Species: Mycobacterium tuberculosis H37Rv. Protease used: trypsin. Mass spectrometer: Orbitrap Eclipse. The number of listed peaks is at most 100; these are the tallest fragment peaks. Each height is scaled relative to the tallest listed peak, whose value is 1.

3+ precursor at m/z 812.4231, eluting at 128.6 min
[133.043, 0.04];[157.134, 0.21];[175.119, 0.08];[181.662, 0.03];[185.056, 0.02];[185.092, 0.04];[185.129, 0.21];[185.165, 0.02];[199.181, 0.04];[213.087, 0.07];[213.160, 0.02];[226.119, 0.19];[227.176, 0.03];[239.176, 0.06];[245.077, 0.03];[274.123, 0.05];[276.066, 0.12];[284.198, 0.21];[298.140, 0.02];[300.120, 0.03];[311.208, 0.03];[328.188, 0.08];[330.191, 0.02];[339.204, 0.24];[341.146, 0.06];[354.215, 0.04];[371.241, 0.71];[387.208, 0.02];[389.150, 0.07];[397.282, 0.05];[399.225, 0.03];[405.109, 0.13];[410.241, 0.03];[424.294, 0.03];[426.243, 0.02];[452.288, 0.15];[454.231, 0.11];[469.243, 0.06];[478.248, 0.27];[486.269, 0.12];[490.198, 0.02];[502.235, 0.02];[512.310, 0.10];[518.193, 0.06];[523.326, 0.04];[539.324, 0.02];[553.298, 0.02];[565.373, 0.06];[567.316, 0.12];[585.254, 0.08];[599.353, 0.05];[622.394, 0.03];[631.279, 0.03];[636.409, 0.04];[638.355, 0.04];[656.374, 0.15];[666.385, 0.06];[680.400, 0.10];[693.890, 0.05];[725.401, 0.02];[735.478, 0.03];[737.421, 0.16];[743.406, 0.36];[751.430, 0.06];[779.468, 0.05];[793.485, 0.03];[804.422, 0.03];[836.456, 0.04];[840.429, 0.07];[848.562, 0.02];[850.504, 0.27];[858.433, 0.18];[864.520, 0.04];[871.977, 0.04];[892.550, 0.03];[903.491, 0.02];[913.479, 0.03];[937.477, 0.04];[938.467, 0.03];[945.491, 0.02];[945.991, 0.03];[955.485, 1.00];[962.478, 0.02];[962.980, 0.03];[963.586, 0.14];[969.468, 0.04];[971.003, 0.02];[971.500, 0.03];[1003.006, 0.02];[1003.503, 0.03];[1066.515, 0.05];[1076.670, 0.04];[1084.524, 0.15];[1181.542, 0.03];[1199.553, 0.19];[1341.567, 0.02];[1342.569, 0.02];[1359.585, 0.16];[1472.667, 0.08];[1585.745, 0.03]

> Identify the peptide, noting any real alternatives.
#1 ALVLDPQIILC[Carbamidomethyl]DEPDSGLDPVR: 99%

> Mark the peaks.
133.043	Imm-C(cam)
157.134	a2
175.119	y1
185.092	int. DP-CO
185.129	b2
185.165	int. LV-CO
199.181	int. II-CO
213.087	int. DP
213.160	int. LV
226.119	int. PQ
227.176	int. II
245.077	int. DE
274.123	int. LC[Carbamidomethyl]
276.066	int. C[Carbamidomethyl]D
284.198	b3
300.120	int. PDS
328.188	int. VLD
339.204	int. PQI
341.146	int. DPQ
354.215	y3-NH3
371.241	y3
387.208	int. ILC[Carbamidomethyl]
389.150	int. LC[Carbamidomethyl]D
397.282	b4
405.109	int. C[Carbamidomethyl]DE
452.288	int. PQII
454.231	int. LDPQ
469.243	y4-NH3
478.248	y9(2+)
486.269	y4
502.235	int. ILC[Carbamidomethyl]D
512.310	b5
518.193	int. LC[Carbamidomethyl]DE
565.373	int. PQIIL
585.254	int. PDSGLD
599.353	y5
656.374	y6
725.401	y7-H2O
737.421	b7
743.406	y7
840.429	y8-H2O
850.504	b8
858.433	y8
937.477	y9-H2O
938.467	y9-NH3
955.485	y9
962.478	y17(2+)
962.980	y17(2+) isotope
963.586	b9
1066.515	y10-H2O
1076.670	b10
1084.524	y10
1181.542	y11-H2O
1199.553	y11
1341.567	y12-H2O
1342.569	y12-NH3
1359.585	y12
1472.667	y13
1585.745	y14